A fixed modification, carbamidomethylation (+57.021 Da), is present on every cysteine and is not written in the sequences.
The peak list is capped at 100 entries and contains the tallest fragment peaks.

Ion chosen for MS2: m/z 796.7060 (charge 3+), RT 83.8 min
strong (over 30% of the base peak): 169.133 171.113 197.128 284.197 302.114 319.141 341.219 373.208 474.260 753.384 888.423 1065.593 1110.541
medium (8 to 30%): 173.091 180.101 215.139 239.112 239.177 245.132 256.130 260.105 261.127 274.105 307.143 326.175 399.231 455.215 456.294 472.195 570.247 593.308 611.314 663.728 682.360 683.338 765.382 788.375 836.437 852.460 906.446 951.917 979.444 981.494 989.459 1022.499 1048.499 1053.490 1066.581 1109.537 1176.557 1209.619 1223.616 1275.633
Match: VALM(+15.99)ASSEGGMDIEEVAAHTPEK
P(correct): 0.50
Lower-ranked matches: VALMASSEGGM(+15.99)DIEEVAAHTPEK, 0.45
Source protein: Succinate--CoA ligase [ADP-forming] subunit beta (sucC, Q1LR71) | Residues: 121-143
Interpreted peaks (best match): b2 171.11, SEG internal 274.11, b3 284.20, y3 373.21, y4 474.26, y5-H2O 593.31, y5 611.31, y6 682.36, y7 753.38, y8 852.46, y19++ 979.44, y9 981.49, y10 1110.54, y11 1223.62

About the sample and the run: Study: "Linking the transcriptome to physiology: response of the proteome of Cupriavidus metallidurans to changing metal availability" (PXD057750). Taxon: Cupriavidus metallidurans CH34. Experimental condition: medium: Tris-buffered mineral salt medium with sodium gluconate. Peptides were produced with trypsin as the protease. These are HCD spectra acquired on Orbitrap Exploris 480.